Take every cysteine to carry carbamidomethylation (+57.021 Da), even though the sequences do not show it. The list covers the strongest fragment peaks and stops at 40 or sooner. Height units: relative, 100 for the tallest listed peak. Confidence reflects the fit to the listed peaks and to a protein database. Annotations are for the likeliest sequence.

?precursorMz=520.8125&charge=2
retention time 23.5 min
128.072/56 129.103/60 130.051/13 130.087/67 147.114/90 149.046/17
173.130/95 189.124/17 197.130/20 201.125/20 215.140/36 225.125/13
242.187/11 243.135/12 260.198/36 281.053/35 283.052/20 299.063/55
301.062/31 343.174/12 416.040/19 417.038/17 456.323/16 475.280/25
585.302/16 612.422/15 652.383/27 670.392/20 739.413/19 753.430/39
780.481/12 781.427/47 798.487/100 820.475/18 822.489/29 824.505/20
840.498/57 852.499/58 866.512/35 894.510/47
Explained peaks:
147.114  y1 +K
260.198  y2 +L
456.323  y4 +PV
612.422  y5 +R
798.487  y7 +GE
130.051  b1 +(+42.01)-S
243.135  b2 +I
585.302  b5 +GER
781.427  b7 +PV
894.510  b8 +L
129.103  y1-H2O
130.087  y1-NH3
242.187  y2-H2O
780.481  y7-H2O
225.125  b2-H2O
215.140  a2
753.430  a7
866.512  a8
343.174  internal GER
Putative peptide: (+42.01)-SIGERPVLK
How sure: 0.99
PTMs: acetylation on the N-terminus; Calculated mass: 1039.6026 Da; Cleavages seen: 6 of 8; Protein: Protein FAM3B (FAM3B, P58499); Protein positions: 46-54; Species: Homo sapiens; Observed mass: 1039.610 Da; Order not fixed by the main ion series: G3-E4, P6-V7

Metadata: Species sampled: Homo sapiens. Protein cleavage by trypsin. MS/MS fragmentation: HCD.